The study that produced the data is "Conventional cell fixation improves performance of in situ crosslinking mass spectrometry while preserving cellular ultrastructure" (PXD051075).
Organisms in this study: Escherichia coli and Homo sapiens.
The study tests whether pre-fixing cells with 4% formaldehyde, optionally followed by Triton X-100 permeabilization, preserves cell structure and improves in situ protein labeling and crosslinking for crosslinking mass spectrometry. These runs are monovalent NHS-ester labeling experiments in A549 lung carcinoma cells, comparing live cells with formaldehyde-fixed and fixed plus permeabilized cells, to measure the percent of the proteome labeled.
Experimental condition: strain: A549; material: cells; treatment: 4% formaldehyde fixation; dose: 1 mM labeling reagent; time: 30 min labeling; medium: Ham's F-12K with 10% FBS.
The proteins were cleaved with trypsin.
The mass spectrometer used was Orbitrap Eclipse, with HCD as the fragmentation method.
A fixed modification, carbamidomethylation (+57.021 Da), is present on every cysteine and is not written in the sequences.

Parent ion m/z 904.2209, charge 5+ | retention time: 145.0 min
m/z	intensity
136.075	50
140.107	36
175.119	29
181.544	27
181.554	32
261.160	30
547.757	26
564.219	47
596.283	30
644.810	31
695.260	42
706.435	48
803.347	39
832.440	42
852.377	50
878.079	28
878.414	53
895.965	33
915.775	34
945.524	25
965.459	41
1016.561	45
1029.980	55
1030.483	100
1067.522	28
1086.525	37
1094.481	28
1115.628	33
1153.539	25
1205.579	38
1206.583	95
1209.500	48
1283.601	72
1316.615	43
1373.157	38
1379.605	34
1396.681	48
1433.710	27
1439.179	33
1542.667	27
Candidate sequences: {"YGPQYGHPPPPPPPPEYGPHADSPVLMVYGLDQSK[Propionyl]MNCDR": 0.40}
Peak labels:
136.075	50	imm. Y
140.107	36	?
175.119	29	y1+
181.544	27	?
181.554	32	?
261.160	30	?
547.757	26	b10++
564.219	47	y4+
596.283	30	b11++
644.810	31	b12++
695.260	42	y5+
706.435	48	?
803.347	39	b7+
832.440	42	?
852.377	50	?
878.079	28	b25+++
878.414	53	b25+++ iso1
895.965	33	?
915.775	34	b26+++
945.524	25	?
965.459	41	?
1016.561	45	?
1029.980	55	?
1030.483	100	?
1067.522	28	?
1086.525	37	?
1094.481	28	y8+
1115.628	33	?
1153.539	25	?
1205.579	38	?
1206.583	95	?
1209.500	48	y9+
1283.601	72	?
1316.615	43	b25++
1373.157	38	b26++
1379.605	34	y11+
1396.681	48	?
1433.710	27	?
1439.179	33	?
1542.667	27	y12+